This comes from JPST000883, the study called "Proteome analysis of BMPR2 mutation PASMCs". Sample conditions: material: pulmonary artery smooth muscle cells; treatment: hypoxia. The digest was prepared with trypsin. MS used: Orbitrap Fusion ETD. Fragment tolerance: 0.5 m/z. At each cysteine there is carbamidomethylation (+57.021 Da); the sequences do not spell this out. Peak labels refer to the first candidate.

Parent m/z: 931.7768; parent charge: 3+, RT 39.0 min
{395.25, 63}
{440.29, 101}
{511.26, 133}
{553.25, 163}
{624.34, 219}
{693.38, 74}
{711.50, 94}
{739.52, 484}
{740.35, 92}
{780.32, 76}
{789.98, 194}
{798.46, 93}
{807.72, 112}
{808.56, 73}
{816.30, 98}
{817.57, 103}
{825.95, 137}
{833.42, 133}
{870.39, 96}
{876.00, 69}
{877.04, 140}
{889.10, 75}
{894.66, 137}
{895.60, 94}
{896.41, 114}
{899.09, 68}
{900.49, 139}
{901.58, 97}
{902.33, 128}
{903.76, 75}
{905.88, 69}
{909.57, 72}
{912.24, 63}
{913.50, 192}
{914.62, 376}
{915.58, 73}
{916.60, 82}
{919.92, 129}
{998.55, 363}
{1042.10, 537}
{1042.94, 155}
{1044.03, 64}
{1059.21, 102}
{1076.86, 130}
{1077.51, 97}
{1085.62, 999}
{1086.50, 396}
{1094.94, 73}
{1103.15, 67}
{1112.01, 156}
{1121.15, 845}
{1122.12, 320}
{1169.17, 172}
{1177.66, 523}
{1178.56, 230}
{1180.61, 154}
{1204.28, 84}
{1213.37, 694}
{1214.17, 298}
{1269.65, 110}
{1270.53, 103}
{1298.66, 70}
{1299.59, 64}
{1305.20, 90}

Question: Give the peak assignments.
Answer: 739.52 -> y_12 2+, 789.98 -> y_13 2+, 877.04 -> y_15 2+, 998.55 -> y_17 2+, 1042.10 -> y_18 2+, 1085.62 -> y_19 2+, 1121.15 -> y_20 2+, 1177.66 -> y_21 2+, 1213.37 -> y_22 2+, 1269.65 -> y_23 2+, 1305.20 -> y_24 2+, 440.29 -> b_5, 553.25 -> b_6, 624.34 -> b_7, 711.50 -> b_8, 798.46 -> b_9, 916.60 -> b_18 2+, 1094.94 -> b_21 2+, 816.30 -> y_7-NH3, 1112.01 -> y_20-H2O 2+, 693.38 -> b_8-H2O, 780.32 -> b_9-H2O, 1298.66 -> b_14-H2O, 833.42 -> y_7 or y_14 2+

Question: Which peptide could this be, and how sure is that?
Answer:
1) LAALALASSENSSTPEECEEVNEKSK	99%

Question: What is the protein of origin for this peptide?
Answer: Nucleolar protein 56 (Nop56, Q9D6Z1), residues 454 to 479.

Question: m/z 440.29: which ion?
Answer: The ion b_5 gives the peak at m/z 440.29; it corresponds to the first 5 residues (LAALA), charge 1+.

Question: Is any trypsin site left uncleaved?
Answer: Yes; the enzyme missed 1, after K24.